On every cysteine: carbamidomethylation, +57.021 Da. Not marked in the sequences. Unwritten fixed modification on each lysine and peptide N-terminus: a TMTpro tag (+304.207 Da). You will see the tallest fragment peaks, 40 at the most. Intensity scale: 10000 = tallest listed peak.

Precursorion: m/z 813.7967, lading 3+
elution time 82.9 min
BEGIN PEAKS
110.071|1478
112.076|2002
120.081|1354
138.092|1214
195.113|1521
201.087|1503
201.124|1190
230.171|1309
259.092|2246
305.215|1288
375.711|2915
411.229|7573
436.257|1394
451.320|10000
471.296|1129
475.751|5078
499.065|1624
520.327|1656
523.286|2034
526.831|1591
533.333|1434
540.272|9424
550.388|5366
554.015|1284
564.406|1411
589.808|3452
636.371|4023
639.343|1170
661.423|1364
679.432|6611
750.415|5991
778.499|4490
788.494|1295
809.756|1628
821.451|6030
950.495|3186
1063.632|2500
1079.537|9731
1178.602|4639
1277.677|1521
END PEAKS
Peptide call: MSINAEEVVVGDLVEVK (near certain)
Modifications: only the fixed ones; Elemental formula: C95[13C]14H185N21[15N]4O34S; Matched intensity: 59%; Bond coverage: 14 of 16; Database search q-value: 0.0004; Protein's organism: Homo sapiens
Fragment assignments: 451.320: y(1)+ | 1079.537: b(7)+ | 679.432: y(3)+ | 821.451: b(5)+ | 750.415: b(4)+ | 550.388: y(2)+ | 1178.602: b(8)+ | 778.499: y(4)+ | 636.371: b(3)+ | 950.495: b(6)+ | 1063.632: y(7)+ | 259.092: internal EE | 523.286: b(2)+ | 1277.677: b(9)+ | 201.087: internal AE | 436.257: b(1)+ | 661.423: y(3)-H2O+ | 305.215: intact tag | 201.124: internal SI

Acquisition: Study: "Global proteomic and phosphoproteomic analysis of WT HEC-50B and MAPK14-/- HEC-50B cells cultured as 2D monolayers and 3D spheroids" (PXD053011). The sample originates from Homo sapiens. Sample details: strain: HEC-50B; material: cells; time: 12 days culture; extract: phosphopeptides (Fe-NTA enrichment); mixed conditions: wild type and MAPK14 knockout, 2D monolayer and 3D spheroid; fraction: 2. Protease: trypsin. The mass spectrometer used was Orbitrap Exploris 480, with HCD as the fragmentation method.